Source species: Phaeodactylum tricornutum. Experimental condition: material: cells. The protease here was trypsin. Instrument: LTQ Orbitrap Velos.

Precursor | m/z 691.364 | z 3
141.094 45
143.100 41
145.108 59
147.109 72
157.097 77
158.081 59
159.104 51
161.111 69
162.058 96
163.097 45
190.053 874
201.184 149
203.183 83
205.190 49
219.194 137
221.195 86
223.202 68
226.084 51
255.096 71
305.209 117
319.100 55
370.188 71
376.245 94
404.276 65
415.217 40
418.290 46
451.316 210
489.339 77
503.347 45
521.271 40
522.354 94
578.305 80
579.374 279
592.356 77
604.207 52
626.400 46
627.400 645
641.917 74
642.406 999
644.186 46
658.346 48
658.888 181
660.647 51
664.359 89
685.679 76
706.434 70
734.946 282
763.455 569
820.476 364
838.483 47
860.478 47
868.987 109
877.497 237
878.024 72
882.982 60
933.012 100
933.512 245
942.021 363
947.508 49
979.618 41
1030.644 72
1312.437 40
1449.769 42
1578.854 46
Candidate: [Acetyl]-M[Oxidation]ENNGGQPRPLQLGAK[iTRAQ8plex]
Conf.: very strong
Mods: acetylation on the N-terminus, oxidation on M1 and an iTRAQ 8-plex tag on K16
Molecular formula: C80[13C]7H146N27[15N]O28S
Share of listed intensity explained: 60%
Backbone bonds with an ion: 11 of 15
From protein: Uncharacterized protein (PTTT1_LOCUS14410, A0A8J9X107)
Fragment annotation:
451.316  y1
522.354  y2
579.374  y3
1030.644  y7
642.406  y9 2+
706.434  y10 2+
734.946  y11 2+
763.455  y12 2+
820.476  y13 2+
877.497  y14 2+
942.021  y15 2+
190.053  b1
604.207  b5
868.987  y14-NH3 2+
933.012  y15-H2O 2+
933.512  y15-NH3 2+
255.096  b2-CH4SO
162.058  a1
592.356  int(PRPLQ)
305.209  cleaved tag